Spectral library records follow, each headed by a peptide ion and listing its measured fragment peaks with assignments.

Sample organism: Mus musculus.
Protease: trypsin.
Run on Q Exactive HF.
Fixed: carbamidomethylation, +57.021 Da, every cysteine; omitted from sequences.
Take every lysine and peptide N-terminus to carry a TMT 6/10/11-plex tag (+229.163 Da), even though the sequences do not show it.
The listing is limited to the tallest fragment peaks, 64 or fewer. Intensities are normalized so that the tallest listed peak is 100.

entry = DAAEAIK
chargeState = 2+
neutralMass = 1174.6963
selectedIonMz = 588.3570
|| Product m/z || Int. [%] || ion ||
|| 100.103 || 2.6 ||  ||
|| 107.913 || 2.5 ||  ||
|| 114.760 || 2.6 ||  ||
|| 142.244 || 3.5 ||  ||
|| 143.082 || 3.7 || internal AA ||
|| 156.123 || 3.4 ||  ||
|| 169.134 || 4.3 ||  ||
|| 173.150 || 3.0 ||  ||
|| 175.012 || 2.7 ||  ||
|| 175.120 || 6.1 ||  ||
|| 176.160 || 6.0 ||  ||
|| 180.270 || 2.8 ||  ||
|| 186.153 || 4.5 ||  ||
|| 188.160 || 13.5 ||  ||
|| 189.444 || 2.4 ||  ||
|| 201.087 || 5.0 || internal AE ||
|| 214.611 || 10.8 ||  ||
|| 214.622 || 3.5 ||  ||
|| 221.161 || 3.4 ||  ||
|| 230.158 || 3.8 ||  ||
|| 230.171 || 100.0 || tag ion ||
|| 248.181 || 4.3 ||  ||
|| 272.125 || 3.2 || internal AAE ||
|| 273.212 || 18.5 ||  ||
|| 287.192 || 3.7 ||  ||
|| 294.623 || 2.7 ||  ||
|| 302.562 || 6.5 ||  ||
|| 315.260 || 3.1 ||  ||
|| 328.339 || 2.8 ||  ||
|| 343.162 || 3.4 || internal AAEA ||
|| 344.250 || 3.6 ||  ||
|| 345.197 || 63.4 || b1 ||
|| 358.264 || 3.0 || y1-H2O ||
|| 376.276 || 76.2 || y1 ||
|| 386.119 || 2.8 ||  ||
|| 386.261 || 6.4 ||  ||
|| 388.215 || 3.2 ||  ||
|| 388.239 || 22.0 || a2 ||
|| 400.277 || 4.5 ||  ||
|| 414.210 || 2.8 ||  ||
|| 416.234 || 34.1 || b2 ||
|| 459.277 || 4.0 || a3 ||
|| 487.271 || 36.9 || b3 ||
|| 489.361 || 23.0 || y2 ||
|| 523.344 || 5.8 ||  ||
|| 542.351 || 6.3 ||  ||
|| 560.399 || 24.4 || y3 ||
|| 567.731 || 3.0 ||  ||
|| 616.315 || 80.6 || b4 ||
|| 659.356 || 9.5 || a5 ||
|| 686.351 || 3.7 ||  ||
|| 687.353 || 65.8 || b5 ||
|| 689.441 || 16.4 || y4 ||
|| 760.478 || 9.9 || y5 ||
|| 799.436 || 2.8 ||  ||
|| 800.436 || 17.8 || b6 ||
|| 831.515 || 14.7 || y6 ||
|| 854.731 || 3.2 ||  ||
|| 946.539 || 4.6 ||  ||
|| 1017.575 || 14.8 ||  ||
|| 1018.584 || 24.4 ||  ||
|| 1021.586 || 17.1 ||  ||
|| 1091.555 || 2.8 ||  ||
Estimated probability: 99%